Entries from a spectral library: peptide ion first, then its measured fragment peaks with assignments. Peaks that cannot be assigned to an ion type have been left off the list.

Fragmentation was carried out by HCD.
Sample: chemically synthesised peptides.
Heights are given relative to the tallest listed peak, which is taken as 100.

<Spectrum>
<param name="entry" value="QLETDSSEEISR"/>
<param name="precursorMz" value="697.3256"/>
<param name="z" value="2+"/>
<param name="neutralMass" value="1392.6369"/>
<mzs>688.32 807.38 1152.50 1023.46 922.41 214.15 720.35 262.15 224.14 225.12 504.28 242.15 633.32 354.17 375.23 1134.49 353.18 371.19 175.12 569.26 213.09 102.06 1265.58 455.21 217.08 1005.45 904.40 328.11 789.37 101.07 657.28 231.10 346.13 203.10 245.12 1006.44 304.11 615.31 433.15</mzs>
<intensities>100 78 71 65 53 46 33 25 24 23 21 18 18 16 16 14 13 13 12 11 10 9 8 8 6 6 6 5 5 4 4 4 3 3 3 3 2 2 2</intensities>
<label>"p-H2O++" "y7" "y10" "y9" "y8" "a2" "y6" "y2" "b2-H2O" "b2-NH3" "y4" "b2" "y5" "b3-NH3" "y3" "y10-H2O" "b3-H2O" "b3" "y1" "b5-H2O" "int. ET-H2O" "immonium E" "y11" "b4-NH3" "int. TD" "y9-H2O" "y8-H2O" "int. ETD-H2O" "y7-H2O" "a1" "b6-NH3" "int. ET" "int. ETD" "int. ET-CO" "y2-NH3" "y9-NH3" "int. TDS" "y5-H2O" "int. ETDS"</label>
</Spectrum>
Chance of being right: 99%

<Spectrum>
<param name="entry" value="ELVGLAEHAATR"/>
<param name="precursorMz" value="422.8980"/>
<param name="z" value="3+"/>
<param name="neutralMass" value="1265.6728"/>
<mzs>463.25 378.19 512.78 215.14 129.10 555.30 434.74 278.15 418.24 755.38 684.34 243.13 157.10 143.12 324.19 381.21 171.11 347.20 342.67 242.15 225.12 333.67 342.19 454.24 175.12 270.18 157.13 201.09 110.07 338.15 503.77 185.13</mzs>
<intensities>100 37 35 24 20 18 18 17 17 12 10 10 8 8 7 6 6 6 6 5 5 4 4 4 3 3 3 3 2 2 2 2</intensities>
<label>"y9++" "y7++" "y10++" "a2" "int. VG-CO" "y5" "y8++" "y5++" "y4" "y7" "y6" "b2" "int. VG" "int. GL-CO" "b3-H2O" "b4-H2O" "int. GL" "y3" "y6++" "int. GLA" "b2-H2O" "y6-H2O++" "y10+++" "y9-H2O++" "y1" "int. LVG" "int. LA-CO" "int. AE" "immonium H" "int. AEH" "y10-H2O++" "int. LA"</label>
</Spectrum>
Chance of being right: 99%